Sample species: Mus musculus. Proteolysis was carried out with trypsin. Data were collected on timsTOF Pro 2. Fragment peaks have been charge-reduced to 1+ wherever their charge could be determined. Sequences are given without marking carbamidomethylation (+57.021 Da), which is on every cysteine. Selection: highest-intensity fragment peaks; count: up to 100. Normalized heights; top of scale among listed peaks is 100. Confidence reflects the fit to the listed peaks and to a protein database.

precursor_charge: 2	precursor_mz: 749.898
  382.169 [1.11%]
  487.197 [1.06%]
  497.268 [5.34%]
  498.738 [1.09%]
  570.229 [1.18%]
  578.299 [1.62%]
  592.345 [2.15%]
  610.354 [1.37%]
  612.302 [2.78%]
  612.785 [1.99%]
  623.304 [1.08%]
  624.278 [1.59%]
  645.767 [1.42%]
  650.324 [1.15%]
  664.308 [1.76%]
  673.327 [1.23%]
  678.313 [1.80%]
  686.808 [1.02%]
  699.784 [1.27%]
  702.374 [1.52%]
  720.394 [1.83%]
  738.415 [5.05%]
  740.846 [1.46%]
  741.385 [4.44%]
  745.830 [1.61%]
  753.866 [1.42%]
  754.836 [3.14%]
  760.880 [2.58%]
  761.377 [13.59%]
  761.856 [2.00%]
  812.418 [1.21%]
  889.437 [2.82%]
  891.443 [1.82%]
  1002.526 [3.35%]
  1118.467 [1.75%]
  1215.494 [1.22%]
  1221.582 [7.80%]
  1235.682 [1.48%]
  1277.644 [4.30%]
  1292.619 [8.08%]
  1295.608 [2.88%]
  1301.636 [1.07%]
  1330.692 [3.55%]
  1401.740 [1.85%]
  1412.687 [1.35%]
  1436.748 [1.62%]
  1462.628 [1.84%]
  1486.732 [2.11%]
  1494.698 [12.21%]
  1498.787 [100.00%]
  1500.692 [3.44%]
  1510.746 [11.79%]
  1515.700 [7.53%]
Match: PAGTGLLQPSGGTQSK 0.90
Modifications: none; Elemental formula: C63H107N19O23; Matched intensity: 57%; From protein: Replication protein A 70 kDa DNA-binding subunit (Rpa1, Q8VEE4); Location: 177-192; Species: Mus musculus; Residues the ladder does not order: G3-L6, P9-K16
Labelled peaks: y8 761.377; y9 889.437; y10 1002.526; y14 1330.692; y15 1401.740; b6 497.268; b7 610.354; b8 738.415; y12-17(2+) 578.299; b7-18 592.345; b8-18 720.394; precursor-17(2+) 741.385; precursor 1498.787